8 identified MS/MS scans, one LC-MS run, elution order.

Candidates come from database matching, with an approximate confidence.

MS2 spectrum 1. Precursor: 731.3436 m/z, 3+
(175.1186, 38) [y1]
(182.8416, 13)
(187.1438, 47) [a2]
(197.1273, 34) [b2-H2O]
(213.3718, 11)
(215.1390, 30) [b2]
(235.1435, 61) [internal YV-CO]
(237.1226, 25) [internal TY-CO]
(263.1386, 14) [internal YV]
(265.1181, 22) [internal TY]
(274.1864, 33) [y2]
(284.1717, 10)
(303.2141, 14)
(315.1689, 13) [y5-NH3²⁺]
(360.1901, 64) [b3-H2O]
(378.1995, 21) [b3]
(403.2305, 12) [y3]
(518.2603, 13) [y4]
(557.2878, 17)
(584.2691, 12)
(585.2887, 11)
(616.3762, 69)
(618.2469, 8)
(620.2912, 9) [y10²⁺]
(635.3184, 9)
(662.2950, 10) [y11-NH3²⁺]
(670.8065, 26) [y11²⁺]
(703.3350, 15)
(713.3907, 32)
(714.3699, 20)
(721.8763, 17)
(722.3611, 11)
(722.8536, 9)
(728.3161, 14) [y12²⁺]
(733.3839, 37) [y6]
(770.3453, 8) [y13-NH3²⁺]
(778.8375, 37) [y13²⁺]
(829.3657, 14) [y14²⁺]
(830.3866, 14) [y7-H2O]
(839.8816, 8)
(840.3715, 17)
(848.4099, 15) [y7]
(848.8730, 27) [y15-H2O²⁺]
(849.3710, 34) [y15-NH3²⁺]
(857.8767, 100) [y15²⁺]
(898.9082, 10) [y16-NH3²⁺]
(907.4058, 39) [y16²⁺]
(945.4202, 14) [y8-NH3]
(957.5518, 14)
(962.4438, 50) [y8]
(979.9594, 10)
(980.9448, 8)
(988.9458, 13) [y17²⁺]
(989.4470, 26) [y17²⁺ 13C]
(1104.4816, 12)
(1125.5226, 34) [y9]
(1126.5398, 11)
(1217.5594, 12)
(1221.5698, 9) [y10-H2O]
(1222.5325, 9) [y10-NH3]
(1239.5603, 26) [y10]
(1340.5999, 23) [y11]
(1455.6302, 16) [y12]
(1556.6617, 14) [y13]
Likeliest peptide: ITYVGTTDTNYNDSKDEVR selected as M+1 (prob. 0.99)

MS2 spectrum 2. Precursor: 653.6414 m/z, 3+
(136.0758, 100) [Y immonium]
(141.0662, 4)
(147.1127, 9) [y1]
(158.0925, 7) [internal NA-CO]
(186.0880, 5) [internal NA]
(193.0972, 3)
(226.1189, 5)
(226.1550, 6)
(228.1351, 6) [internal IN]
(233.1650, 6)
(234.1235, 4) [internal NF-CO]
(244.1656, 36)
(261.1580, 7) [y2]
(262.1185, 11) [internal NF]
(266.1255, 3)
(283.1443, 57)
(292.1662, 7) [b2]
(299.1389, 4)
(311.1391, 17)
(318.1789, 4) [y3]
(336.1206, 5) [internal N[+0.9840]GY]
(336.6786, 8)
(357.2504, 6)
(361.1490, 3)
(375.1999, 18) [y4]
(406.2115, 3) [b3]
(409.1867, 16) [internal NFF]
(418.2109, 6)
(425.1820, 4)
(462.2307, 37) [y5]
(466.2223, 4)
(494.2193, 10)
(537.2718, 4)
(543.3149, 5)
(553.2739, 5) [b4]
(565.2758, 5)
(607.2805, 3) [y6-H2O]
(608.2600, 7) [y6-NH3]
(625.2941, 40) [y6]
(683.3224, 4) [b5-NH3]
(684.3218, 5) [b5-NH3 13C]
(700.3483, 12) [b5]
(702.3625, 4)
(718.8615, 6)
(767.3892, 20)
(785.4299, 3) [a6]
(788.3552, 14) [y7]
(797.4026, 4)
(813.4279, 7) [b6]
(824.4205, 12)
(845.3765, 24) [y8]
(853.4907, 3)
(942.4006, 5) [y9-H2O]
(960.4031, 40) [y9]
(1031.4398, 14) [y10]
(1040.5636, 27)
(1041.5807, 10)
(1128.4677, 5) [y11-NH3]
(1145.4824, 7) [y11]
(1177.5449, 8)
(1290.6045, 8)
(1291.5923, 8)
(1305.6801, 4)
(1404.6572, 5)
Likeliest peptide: YKNFFINAN[+0.9840]GYYSGGNK selected as M+1 (prob. 0.90)

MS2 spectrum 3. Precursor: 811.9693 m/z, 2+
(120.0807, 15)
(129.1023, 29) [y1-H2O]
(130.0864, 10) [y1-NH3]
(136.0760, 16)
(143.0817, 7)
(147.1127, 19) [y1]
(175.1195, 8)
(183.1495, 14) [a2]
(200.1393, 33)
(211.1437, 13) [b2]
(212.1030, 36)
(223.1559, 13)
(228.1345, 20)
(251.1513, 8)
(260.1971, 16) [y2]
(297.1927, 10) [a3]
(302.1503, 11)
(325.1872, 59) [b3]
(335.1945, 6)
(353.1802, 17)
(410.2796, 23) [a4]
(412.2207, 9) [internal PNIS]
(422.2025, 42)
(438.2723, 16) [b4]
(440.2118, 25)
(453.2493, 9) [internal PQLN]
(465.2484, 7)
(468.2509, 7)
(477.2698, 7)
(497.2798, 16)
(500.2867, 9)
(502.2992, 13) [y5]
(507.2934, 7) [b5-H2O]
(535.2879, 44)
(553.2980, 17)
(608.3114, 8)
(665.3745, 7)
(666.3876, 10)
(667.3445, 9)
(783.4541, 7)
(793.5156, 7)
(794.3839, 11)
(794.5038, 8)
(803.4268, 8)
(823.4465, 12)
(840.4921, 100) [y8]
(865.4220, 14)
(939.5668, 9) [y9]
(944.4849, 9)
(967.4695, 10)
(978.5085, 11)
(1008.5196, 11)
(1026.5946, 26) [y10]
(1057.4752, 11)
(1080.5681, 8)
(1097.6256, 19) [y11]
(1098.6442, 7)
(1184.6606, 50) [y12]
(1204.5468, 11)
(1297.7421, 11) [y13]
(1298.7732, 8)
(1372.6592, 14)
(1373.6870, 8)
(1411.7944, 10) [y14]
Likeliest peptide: LPNISASVPQLNGAIK selected as M+1 (prob. 0.99)

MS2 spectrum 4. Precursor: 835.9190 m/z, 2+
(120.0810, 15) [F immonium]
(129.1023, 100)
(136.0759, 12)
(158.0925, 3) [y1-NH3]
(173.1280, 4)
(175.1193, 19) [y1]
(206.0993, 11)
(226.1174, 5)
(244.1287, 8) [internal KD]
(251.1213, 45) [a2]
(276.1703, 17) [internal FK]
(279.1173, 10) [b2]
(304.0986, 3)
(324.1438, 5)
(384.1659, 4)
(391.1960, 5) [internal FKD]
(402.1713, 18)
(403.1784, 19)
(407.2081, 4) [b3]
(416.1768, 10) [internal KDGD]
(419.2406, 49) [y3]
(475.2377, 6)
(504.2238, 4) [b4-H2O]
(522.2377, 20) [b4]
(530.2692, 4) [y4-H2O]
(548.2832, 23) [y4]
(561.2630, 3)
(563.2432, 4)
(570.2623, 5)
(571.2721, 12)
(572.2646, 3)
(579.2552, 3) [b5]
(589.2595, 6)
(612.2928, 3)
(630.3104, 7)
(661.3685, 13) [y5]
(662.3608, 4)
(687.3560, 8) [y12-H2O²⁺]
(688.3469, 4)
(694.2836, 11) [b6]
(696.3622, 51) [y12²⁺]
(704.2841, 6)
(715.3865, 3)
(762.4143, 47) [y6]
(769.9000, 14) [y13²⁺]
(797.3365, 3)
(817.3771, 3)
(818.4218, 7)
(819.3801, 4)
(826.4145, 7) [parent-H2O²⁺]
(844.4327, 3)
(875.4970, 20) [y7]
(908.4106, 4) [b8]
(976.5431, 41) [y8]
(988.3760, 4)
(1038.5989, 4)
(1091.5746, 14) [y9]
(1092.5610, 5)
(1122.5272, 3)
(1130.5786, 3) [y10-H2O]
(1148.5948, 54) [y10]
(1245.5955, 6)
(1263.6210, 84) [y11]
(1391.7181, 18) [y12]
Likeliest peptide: MFKDGDTITIEPFR selected as M+1 (prob. 0.99)

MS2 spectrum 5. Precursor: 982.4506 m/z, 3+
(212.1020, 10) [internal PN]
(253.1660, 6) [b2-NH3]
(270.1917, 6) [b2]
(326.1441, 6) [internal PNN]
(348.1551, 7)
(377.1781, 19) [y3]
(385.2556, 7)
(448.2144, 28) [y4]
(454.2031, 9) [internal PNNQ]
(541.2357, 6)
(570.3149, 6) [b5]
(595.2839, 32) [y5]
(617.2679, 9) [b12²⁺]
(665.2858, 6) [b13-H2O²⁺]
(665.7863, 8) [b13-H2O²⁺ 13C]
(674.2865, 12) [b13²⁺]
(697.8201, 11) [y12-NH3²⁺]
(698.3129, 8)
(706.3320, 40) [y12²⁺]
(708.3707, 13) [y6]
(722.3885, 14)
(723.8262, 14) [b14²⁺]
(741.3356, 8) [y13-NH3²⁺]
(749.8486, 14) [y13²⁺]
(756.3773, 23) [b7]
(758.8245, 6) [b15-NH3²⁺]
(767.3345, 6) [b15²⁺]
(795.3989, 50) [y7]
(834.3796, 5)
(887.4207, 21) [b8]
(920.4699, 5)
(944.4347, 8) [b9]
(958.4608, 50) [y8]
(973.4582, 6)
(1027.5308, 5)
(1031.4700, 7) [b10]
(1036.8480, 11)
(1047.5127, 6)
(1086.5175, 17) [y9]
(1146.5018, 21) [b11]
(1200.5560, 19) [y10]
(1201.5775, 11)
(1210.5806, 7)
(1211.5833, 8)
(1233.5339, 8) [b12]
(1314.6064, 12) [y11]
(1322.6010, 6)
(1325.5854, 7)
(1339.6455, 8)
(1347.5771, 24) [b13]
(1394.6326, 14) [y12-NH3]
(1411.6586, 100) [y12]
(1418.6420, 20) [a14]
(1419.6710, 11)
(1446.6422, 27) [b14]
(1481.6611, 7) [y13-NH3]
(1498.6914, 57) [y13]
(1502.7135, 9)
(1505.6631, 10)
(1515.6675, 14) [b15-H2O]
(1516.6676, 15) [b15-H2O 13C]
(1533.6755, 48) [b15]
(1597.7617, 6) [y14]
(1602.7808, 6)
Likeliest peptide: IRGGWGEMGSDSNVSPNNQYSLFASDR selected as M+1 (prob. 0.99)

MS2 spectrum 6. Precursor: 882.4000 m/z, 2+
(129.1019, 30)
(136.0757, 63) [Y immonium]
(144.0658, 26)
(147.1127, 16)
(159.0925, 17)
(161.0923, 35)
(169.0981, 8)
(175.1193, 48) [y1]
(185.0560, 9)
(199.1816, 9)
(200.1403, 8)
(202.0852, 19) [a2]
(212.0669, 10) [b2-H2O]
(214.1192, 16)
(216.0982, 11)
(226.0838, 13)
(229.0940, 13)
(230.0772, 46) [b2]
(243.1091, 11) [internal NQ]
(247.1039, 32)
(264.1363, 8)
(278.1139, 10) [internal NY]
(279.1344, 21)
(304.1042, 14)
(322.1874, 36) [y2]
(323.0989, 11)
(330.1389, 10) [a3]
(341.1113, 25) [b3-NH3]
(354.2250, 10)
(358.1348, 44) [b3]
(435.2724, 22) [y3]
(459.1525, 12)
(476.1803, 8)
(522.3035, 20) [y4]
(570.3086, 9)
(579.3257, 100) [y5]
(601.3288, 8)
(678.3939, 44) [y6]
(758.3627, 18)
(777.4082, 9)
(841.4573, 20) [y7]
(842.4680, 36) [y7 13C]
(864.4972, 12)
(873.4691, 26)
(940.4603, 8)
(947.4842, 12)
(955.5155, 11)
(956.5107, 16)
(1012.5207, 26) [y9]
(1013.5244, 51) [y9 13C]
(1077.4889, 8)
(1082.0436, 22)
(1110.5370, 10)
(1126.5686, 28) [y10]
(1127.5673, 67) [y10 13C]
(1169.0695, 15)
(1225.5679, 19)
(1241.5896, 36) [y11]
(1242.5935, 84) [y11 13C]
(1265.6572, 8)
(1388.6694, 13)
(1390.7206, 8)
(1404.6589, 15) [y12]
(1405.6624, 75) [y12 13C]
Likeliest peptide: DNQYDNGNYVGSIFR selected as M+2 (prob. 0.98)

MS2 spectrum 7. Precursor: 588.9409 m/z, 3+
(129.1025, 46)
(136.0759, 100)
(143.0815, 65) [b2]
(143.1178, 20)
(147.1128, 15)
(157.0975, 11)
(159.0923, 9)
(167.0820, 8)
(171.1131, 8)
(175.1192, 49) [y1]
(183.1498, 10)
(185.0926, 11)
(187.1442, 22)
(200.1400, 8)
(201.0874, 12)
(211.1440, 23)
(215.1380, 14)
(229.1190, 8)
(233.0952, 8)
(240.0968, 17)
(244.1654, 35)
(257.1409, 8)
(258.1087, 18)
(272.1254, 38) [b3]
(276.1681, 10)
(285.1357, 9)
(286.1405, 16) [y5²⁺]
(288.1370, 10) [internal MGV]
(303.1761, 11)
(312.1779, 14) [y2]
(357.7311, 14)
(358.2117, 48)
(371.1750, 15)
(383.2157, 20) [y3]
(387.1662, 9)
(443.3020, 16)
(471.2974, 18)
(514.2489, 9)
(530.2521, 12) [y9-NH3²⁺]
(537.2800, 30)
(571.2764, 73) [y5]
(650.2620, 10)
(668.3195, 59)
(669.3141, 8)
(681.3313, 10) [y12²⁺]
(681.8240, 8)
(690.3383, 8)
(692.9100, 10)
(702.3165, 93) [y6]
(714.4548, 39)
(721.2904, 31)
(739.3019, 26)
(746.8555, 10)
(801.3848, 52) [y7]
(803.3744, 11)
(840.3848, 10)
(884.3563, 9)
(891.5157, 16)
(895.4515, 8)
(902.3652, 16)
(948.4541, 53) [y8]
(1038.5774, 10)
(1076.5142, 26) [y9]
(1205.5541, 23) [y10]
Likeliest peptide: AAEMGVEQFVMGMAHR selected as M+1 (prob. 0.99)

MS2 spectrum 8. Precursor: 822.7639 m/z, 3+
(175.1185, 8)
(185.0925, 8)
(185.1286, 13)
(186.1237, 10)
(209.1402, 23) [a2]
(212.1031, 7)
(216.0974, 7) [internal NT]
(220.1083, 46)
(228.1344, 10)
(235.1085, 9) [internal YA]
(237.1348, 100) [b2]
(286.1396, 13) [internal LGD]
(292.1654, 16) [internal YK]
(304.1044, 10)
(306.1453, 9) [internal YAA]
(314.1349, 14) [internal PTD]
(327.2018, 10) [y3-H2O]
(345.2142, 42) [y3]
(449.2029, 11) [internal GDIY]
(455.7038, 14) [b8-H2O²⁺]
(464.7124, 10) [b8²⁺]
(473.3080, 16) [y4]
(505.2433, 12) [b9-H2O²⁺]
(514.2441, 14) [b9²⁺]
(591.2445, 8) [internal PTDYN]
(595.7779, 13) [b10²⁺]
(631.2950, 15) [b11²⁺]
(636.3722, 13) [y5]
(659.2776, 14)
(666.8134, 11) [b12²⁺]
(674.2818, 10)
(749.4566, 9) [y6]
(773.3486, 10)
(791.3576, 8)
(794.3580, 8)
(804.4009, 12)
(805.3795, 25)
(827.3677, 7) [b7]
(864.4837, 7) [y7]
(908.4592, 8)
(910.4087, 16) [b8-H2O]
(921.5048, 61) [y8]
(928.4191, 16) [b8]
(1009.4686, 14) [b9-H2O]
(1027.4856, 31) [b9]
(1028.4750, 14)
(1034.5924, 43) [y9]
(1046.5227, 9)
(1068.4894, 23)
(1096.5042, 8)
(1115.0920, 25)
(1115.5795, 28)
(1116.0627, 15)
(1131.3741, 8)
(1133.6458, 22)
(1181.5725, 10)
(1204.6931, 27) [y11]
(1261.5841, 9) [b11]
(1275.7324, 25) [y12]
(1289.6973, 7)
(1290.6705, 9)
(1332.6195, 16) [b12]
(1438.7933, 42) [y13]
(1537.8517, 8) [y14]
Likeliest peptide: VHPTDYNTVYAAVLGDIYKPTK selected as M+1 (prob. 0.99)

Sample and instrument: Species of origin: Maribacter sp. MAR_2009_72. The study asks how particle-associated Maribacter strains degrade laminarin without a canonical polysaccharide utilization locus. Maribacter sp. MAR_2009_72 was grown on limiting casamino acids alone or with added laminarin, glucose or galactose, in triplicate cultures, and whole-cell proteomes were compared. The sample: strain: MAR_2009_72 (DSM 29384); material: cells; medium: HaHa_100V with 0.3 g/L casamino acids; treatment: galactose; dose: 2 g/L; time: harvest at OD600 0.25. Enzyme used for proteolysis: trypsin. The instrument was Q Exactive HF, and the fragmentation method was HCD.